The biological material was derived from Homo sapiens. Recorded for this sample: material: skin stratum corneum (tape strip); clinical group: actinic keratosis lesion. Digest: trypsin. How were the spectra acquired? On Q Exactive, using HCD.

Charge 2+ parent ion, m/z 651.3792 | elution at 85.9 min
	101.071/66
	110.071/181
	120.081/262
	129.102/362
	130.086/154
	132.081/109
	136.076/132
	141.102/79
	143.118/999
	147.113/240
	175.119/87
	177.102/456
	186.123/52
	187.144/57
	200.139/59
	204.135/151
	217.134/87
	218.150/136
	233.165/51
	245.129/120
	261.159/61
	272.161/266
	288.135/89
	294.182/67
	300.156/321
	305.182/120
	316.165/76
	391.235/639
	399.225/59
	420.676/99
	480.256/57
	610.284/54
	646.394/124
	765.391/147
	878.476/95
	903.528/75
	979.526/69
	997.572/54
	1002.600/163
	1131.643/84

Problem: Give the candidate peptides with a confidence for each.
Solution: (+57.02)-IEVEKPFAIAK
Assignment confidence: fairly high, 85%
Competing matches: none of these, very low, 15%

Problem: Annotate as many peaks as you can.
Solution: 120.081 imm F, 129.102 y1-H2O, 130.086 y1-NH3, 143.118 a1, 147.113 y1, 200.139 y2-H2O, 217.134 internal PF-CO, 218.150 y2, 245.129 internal PF, 272.161 a2, 300.156 b2, 316.165 internal PFA, 399.225 b3, 646.394 y6, 903.528 y8, 1002.600 y9, 1131.643 y10

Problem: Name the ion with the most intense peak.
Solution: Ion: a1. m/z: 143.118. Corresponds to the first residue (I), charge 1+, minus CO.

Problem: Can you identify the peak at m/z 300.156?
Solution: The peak at m/z 300.156 is b2: the first 2 residues (IE), charge 1+.

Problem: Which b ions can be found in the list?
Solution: b2 and b3.